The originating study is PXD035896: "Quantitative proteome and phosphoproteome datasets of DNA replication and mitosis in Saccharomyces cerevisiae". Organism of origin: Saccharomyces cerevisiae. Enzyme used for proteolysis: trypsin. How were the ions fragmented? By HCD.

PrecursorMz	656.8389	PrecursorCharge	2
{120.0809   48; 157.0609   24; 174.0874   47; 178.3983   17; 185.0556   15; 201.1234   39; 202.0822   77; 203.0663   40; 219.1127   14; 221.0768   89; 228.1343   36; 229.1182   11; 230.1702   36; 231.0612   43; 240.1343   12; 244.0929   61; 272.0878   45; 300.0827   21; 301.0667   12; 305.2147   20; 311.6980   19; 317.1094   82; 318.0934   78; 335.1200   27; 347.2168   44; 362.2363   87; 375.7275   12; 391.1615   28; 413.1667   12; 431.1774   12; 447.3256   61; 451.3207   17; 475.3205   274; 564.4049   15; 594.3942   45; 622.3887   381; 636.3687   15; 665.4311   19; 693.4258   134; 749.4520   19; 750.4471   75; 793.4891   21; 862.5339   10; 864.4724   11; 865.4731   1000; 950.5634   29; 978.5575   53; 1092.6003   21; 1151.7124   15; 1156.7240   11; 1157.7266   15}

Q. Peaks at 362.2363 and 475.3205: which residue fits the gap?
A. The step is 113.0842; leucine or isoleucine (L/I) has residue mass 113.0841 and matches it.

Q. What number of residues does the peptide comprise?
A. It has 10 residues.

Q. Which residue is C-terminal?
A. Aspartate [D].

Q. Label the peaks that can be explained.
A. 865.4731: b(6)+, 622.3887: b(3)+, 475.3205: b(2)+, 693.4258: b(4)+, 221.0768: y(2)+, 362.2363: b(1)+, 317.1094: y(3)-H2O+, 318.0934: y(3)-NH3+, 202.0822: internal NS, 750.4471: b(5)+, 447.3256: a(2)+, 244.0929: internal AGD, 978.5575: b(7)+, 120.0809: immonium F, 174.0874: internal NS-CO, 594.3942: a(3)+, 203.0663: y(2)-H2O+, 201.1234: internal DI-CO, 228.1343: internal IN, 950.5634: a(7)+, 391.1615: internal FAGD, 335.1200: y(3)+, 1092.6003: b(8)+, 305.2147: whole tag, 665.4311: a(4)+, 219.1127: internal FA, 431.1774: y(4)-NH3+, 229.1182: internal DI

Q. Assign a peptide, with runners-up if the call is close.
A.
* (tmtpro)-GIFAGDINSD	almost certain, 99%

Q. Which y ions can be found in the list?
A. y2 and y3.

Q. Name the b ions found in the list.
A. b1, b2, b3, b4, b5, b6, b7 and b8.

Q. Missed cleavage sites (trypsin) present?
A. No missed sites.